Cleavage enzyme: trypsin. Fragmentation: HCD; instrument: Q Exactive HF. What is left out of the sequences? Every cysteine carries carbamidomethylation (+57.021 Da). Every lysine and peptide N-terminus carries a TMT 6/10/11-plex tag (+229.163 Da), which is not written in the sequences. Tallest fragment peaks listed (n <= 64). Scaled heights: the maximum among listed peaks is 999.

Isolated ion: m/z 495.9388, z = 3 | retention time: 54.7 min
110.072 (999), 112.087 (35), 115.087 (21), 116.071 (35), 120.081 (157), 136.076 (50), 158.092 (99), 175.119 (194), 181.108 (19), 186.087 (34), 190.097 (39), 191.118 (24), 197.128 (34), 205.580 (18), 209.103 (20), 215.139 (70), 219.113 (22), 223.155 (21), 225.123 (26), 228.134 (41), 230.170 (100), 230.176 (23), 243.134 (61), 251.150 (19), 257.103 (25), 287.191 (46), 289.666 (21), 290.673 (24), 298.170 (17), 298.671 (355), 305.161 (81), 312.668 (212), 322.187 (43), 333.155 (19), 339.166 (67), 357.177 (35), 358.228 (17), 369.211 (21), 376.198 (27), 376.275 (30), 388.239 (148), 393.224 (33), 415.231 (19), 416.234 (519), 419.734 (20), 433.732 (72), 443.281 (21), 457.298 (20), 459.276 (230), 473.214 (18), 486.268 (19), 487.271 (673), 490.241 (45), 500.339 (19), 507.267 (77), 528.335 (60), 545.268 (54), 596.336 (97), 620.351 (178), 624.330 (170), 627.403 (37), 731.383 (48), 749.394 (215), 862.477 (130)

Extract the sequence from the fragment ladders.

The precursor at m/z 495.9388, charge 3+, has a neutral mass of 1484.795 Da.

Start at 19.018 (water plus a proton) and follow the y series from the C-terminus:
y1 175.119: +156.101 = R
y2 322.187: +147.068 = F
y3 393.224: +71.037 = A
y4 507.267: +114.043 = N
y5 620.351: +113.084 = L/I
y6 749.394: +129.043 = E
y7 862.477: +113.083 = L/I
From the final y ion to the whole peptide (MH+): 623.32 = an unresolved gap

The b series goes from the N-terminus, and its starting value is a proton (1.007):
b1 287.191: +286.184 = G with the terminal +229.16
b2 416.234: +129.043 = E
b3 487.271: +71.037 = A
b4 624.330: +137.059 = H

Answer: the peptide is GEAHLELNAFR, with calculated mass 1484.794 Da. Caveat: nothing in these steps tells L from I.

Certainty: 0.99
Peak labels: 110.072: immonium H; 112.087: immonium R-NH3; 120.081: immonium F; 158.092: y1-NH3; 175.119: y1; 181.108: AH-CO internal; 186.087: NA internal; 191.118: AF-CO internal; 209.103: AH internal; 215.139: LE-CO internal; 219.113: AF internal; 223.155: HL-CO internal; 225.123: LE-H2O internal; 228.134: LN internal; 230.170: tag ion; 243.134: LE internal; 251.150: HL internal; 287.191: b1; 305.161: y2-NH3; 312.668: b4^2; 322.187: y2; 333.155: NAF internal; 339.166: ELN-H2O internal; 357.177: ELN internal; 369.211: b5^2; 376.198: y3-NH3; 388.239: a2; 393.224: y3; 416.234: b2; 433.732: b6^2; 459.276: a3; 487.271: b3; 490.241: y4-NH3; 507.267: y4; 596.336: a4; 620.351: y5; 624.330: b4; 731.383: y6-H2O; 749.394: y6; 862.477: y7